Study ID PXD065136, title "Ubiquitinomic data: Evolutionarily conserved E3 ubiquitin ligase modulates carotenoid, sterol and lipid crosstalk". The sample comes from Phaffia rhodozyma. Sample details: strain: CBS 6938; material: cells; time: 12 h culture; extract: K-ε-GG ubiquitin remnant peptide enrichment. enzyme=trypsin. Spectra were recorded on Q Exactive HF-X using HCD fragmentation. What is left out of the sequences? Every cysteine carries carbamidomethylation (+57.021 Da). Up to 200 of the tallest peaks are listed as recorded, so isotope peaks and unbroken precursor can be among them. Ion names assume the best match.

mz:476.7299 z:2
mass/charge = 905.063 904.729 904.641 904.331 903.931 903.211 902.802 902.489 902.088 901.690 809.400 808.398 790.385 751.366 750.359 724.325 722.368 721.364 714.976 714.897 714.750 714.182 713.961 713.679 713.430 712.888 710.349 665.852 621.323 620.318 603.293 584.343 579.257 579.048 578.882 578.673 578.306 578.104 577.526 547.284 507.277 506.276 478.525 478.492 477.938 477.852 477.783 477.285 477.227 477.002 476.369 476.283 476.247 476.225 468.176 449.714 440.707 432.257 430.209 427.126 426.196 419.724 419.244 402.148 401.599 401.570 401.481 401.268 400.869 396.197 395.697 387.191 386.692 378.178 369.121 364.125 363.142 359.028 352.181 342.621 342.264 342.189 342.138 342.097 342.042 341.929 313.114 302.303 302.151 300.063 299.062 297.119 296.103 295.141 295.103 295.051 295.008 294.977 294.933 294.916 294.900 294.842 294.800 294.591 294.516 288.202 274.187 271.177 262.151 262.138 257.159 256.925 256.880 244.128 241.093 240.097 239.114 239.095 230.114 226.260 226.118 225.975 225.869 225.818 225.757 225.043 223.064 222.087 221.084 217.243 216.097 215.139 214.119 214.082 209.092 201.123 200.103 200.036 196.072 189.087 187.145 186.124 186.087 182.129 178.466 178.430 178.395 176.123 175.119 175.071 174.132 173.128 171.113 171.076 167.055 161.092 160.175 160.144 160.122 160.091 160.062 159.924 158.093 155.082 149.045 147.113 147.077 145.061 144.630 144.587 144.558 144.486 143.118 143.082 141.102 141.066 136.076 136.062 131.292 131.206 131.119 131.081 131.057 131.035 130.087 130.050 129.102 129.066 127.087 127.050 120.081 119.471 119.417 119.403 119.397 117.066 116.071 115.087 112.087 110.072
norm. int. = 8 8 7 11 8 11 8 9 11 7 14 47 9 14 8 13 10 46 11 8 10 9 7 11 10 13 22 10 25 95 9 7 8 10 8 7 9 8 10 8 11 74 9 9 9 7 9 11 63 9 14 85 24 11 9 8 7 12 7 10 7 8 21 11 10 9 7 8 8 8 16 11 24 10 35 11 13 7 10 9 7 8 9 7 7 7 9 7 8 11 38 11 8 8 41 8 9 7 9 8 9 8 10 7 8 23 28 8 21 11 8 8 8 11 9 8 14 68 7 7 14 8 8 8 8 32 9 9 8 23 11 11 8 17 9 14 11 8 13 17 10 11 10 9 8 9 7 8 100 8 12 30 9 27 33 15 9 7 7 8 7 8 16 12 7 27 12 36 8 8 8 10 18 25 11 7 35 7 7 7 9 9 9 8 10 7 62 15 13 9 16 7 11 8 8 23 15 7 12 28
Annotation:
y(1) +R	175.119
y(2) +L	288.202
y(3) +M	419.244
y(4) +S	506.276
y(5) +N	620.318
y(6) +T	721.364
y(7) +S	808.398
b(2) +GS	145.061
y(1)-NH3	158.093
y(2)-NH3	271.177
y(5)-NH3	603.293
y(5)-NH3 2+	302.151
y(6)-H2O 2+	352.181
y(7)-H2O	790.385
y(7)-H2O 2+	395.697
b(2)-H2O	127.050
b(3)-H2O	214.082
a(2)	117.066
immonium R-NH3	112.087
y(1) M+1	176.123
y(7)-H2O 2+ M+1	396.197
y(4) M+1	507.277
y(5) M+1	621.323
y(6) M+1	722.368
y(7) M+1	809.400
Candidate: GSSTNSMLR [0.99]
PTMs: none | Molecular formula: C36H65N13O15S | Share of listed intensity explained: 23% | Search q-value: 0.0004 | From protein: Uncharacterized protein (A0A0F7SMW4) | Residues: 51-59 | Species: Phaffia rhodozyma | Measured neutral mass: 951.445 Da